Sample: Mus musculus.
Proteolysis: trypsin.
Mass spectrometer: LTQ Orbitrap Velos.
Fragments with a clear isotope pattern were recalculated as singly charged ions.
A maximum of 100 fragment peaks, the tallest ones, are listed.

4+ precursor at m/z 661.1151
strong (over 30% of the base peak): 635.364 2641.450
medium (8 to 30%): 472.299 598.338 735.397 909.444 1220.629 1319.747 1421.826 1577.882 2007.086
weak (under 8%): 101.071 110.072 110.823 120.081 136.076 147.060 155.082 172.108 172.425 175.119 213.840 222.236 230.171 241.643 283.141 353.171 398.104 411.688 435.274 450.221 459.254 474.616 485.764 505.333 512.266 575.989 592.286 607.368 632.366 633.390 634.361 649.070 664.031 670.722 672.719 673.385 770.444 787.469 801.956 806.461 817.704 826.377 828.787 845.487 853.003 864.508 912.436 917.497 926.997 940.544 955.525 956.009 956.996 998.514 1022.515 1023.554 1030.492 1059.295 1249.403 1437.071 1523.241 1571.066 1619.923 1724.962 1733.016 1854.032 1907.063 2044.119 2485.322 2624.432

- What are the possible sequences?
  (tmt)-ELYPGQFK(tmt)PTIC(pam)HYFIR (confidence 99%)

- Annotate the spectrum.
  101.071 imm. Q | 110.072 imm. H | 120.081 imm. F | 136.076 imm. Y | 155.082 internal PG | 175.119 y1 | 230.171 intact tag | 283.141 internal PGQ | 435.274 y3 | 472.299 b2 | 505.333 internal FK(tmt) | 598.338 y4 | 607.368 a3 | 635.364 b3 | 735.397 y5 | 787.469 internal PGQFK(tmt) | 801.956 b10-17^2 | 909.444 y6 | 917.497 b6 | 955.525 y13^2 | 1220.629 y9 | 1421.826 b8 | 1577.882 y10 | 1619.923 b10 | 1724.962 y11 | 1733.016 b11 | 1907.063 b12 | 2007.086 y14 | 2044.119 b13 | 2641.450 p

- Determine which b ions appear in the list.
  b2, b3, b6, b8, b10, b11, b12 and b13.